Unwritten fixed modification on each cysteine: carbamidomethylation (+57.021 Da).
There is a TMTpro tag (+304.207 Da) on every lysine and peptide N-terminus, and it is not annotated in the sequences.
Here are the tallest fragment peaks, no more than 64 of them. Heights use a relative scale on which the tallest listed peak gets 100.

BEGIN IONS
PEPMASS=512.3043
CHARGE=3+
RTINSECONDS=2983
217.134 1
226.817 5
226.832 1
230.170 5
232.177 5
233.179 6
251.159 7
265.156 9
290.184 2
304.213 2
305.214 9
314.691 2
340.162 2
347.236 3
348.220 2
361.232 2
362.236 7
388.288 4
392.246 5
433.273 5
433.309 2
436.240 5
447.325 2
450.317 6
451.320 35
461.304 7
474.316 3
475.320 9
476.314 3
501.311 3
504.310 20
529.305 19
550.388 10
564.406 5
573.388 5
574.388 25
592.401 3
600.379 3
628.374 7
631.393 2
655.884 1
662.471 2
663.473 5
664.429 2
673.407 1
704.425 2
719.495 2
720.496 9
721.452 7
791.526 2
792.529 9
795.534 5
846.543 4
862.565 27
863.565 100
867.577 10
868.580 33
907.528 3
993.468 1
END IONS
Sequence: SHVWGNVK (very strong)
Modified residues: only the fixed ones; Formula: C58[13C]14H113N15[15N]4O17; Share of listed intensity explained: 26%; Measured neutral mass: 1533.891 Da; Order taken from the database: none
Fragment ions:
  265.156 b2++
  305.214 cleaved tag
  314.691 b3++
  361.232 y4++
  392.246 b1+
  433.309 y1-H2O+
  436.240 b5++
  451.320 y1+
  501.311 a2+
  529.305 b2+
  550.388 y2+
  600.379 a3+
  628.374 b3+
  664.429 y3+
  704.425 y4-NH3+
  721.452 y4+
  907.528 y5+

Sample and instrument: Protein digestion was performed with trypsin. Measured on Orbitrap Fusion Lumos.